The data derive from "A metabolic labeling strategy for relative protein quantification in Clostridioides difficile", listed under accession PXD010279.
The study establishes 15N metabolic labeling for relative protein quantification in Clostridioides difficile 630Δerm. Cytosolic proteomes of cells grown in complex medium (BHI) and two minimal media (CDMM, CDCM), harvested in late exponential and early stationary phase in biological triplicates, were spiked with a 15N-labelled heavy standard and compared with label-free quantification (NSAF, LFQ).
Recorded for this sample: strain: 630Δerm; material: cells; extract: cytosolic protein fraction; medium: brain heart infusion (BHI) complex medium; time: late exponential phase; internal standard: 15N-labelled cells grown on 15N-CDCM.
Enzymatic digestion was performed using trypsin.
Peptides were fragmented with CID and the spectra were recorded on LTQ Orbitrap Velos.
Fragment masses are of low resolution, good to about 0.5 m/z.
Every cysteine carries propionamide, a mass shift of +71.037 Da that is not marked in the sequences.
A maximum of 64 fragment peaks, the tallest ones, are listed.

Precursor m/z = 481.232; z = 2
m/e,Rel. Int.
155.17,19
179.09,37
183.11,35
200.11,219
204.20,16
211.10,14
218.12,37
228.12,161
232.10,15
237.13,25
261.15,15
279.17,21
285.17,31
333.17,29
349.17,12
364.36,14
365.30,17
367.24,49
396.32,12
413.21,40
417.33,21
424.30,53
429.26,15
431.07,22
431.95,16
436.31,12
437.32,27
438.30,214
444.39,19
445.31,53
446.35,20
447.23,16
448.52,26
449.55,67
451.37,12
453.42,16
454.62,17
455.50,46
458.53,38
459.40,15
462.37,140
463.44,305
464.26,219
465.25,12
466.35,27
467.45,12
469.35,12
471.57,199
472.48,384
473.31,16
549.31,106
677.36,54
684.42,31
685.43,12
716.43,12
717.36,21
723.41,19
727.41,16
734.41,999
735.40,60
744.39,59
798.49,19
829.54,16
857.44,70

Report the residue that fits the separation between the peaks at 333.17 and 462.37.
The peaks are 129.20 apart, matching glutamate (E) with residue mass 129.04.

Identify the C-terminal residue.
That is lysine (K).

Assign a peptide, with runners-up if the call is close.
#1 NLGQSEDAK (confidence 99%)

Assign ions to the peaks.
200.11 -> a(2) or y(2)-H2O | 218.12 -> y(2) | 228.12 -> b(2) | 285.17 -> b(3) | 333.17 -> y(3) | 413.21 -> b(4) | 424.30 -> y(8)^2 | 445.31 -> y(4)-NH3 | 446.35 -> y(4)-NH3 isotope | 462.37 -> y(4) | 472.48 -> prec-H2O^2 | 549.31 -> y(5) | 677.36 -> y(6) | 717.36 -> y(7)-NH3 | 734.41 -> y(7) | 735.40 -> y(7) isotope | 744.39 -> b(7)

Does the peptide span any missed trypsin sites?
No.

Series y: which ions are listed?
y2, y3, y4, y5, y6, y7 and y8.

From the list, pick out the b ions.
b2, b3, b4 and b7.